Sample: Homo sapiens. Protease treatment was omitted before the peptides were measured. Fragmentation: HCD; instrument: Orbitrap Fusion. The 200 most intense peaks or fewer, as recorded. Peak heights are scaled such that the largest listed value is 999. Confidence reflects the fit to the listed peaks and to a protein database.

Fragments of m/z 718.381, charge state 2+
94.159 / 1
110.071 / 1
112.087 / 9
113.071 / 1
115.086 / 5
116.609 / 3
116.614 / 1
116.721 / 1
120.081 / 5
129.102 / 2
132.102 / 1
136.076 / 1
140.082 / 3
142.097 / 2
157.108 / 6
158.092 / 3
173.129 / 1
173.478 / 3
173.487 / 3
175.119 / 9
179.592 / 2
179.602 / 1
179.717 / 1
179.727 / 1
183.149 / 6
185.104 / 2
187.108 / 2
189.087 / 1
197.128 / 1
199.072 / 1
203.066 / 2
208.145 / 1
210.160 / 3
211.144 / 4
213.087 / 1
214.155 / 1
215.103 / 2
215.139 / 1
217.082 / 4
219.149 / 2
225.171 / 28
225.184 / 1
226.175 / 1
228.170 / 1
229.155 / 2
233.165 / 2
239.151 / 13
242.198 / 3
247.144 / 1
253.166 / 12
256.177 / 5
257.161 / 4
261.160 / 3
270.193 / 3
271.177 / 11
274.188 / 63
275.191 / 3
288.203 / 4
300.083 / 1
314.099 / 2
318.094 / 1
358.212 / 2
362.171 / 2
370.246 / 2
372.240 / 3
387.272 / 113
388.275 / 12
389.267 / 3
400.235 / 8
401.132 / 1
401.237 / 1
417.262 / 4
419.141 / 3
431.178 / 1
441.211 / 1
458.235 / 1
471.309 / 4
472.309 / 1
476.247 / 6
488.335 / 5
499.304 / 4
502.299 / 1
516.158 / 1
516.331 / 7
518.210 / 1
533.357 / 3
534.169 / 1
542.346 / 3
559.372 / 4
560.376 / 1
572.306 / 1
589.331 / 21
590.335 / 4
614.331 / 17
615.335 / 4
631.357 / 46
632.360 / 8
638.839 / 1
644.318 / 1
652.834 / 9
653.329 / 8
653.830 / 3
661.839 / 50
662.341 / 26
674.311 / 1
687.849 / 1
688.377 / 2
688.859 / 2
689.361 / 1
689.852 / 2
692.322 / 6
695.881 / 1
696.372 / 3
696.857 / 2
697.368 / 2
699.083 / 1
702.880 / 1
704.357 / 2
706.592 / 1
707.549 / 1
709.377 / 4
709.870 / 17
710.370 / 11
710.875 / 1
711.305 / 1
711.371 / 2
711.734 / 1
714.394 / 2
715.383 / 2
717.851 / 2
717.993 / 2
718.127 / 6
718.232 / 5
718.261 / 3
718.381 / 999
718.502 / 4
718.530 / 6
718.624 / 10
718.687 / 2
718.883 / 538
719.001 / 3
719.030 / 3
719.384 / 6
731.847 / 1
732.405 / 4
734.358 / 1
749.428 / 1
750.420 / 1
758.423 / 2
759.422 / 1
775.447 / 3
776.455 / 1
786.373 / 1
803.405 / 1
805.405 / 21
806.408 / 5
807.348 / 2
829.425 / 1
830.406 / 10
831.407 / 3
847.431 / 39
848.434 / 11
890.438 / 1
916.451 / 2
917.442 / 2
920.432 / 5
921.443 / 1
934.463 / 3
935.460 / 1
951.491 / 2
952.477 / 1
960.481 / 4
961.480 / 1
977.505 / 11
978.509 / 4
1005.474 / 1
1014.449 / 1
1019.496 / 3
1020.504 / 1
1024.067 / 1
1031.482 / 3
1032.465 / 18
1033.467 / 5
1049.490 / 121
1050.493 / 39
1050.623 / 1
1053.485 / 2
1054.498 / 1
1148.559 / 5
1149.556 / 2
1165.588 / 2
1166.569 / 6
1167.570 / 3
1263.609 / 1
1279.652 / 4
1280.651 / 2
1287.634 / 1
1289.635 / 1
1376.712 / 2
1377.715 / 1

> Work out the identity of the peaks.
132.102 = y1 +L; 288.203 = y2 +R; 387.272 = y3 +V; 502.299 = y4 +D; 589.331 = y5 +S; 704.357 = y6 +D; 805.405 = y7 +T; 920.432 = y8 +D; 1019.496 = y9 +V; 1166.569 = y10 +F; 1279.652 = y11 +L; 270.193 = b2 +RL; 417.262 = b3 +F; 516.331 = b4 +V; 631.357 = b5 +D; 732.405 = b6 +T; 847.431 = b7 +D; 934.463 = b8 +S; 1049.490 = b9 +D; 1148.559 = b10 +V; 652.834 = b11 2+ +R; 271.177 = y2-NH3; 370.246 = y3-NH3; 572.306 = y5-NH3; 253.166 = b2-NH3; 400.235 = b3-NH3; 499.304 = b4-NH3; 614.331 = b5-NH3; 714.394 = b6-H2O; 715.383 = b6-NH3; 829.425 = b7-H2O; 830.406 = b7-NH3; 916.451 = b8-H2O; 917.442 = b8-NH3; 1031.482 = b9-H2O; 1032.465 = b9-NH3; 1287.634 = b11-NH3; 644.318 = b11-NH3 2+; 242.198 = a2; 389.267 = a3; 488.335 = a4; 709.377 = precursor-H2O 2+; 709.870 = precursor-NH3 2+; 718.381 = precursor 2+; 187.108 = VD-CO internal; 189.087 = DT-CO internal; 199.072 = DT-H2O internal; 203.066 = DS internal; 215.103 = VD internal; 217.082 = DT internal; 219.149 = FV-CO internal; 233.165 = LF-CO internal; 247.144 = FV internal; 256.177 = VR internal; 261.160 = LF internal; 300.083 = DSD-H2O internal; 318.094 = DSD internal; 362.171 = FVD internal; 419.141 = DTDS internal; 431.178 = VDTD internal; 458.235 = SDVR internal; 112.087 = imm R-NH3; 120.081 = imm F; 388.275 = y3 M+1; 401.237 = b3-NH3 M+1; 590.335 = y5 M+1; 615.335 = b5-NH3 M+1; 632.360 = b5 M+1; 710.370 = precursor-NH3 2+ M+1; 710.875 = precursor-NH3 2+ M+2; 711.371 = precursor-NH3 2+ M+3; 806.408 = y7 M+1; 831.407 = b7-NH3 M+1; 848.434 = b7 M+1; 921.443 = y8 M+1; 935.460 = b8 M+1; 1020.504 = y9 M+1; 1033.467 = b9-NH3 M+1; 1050.493 = b9 M+1; 1149.556 = b10 M+1; 1167.570 = y10 M+1; 1280.651 = y11 M+1

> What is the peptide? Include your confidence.
- RLFVDTDSDVRL | 99%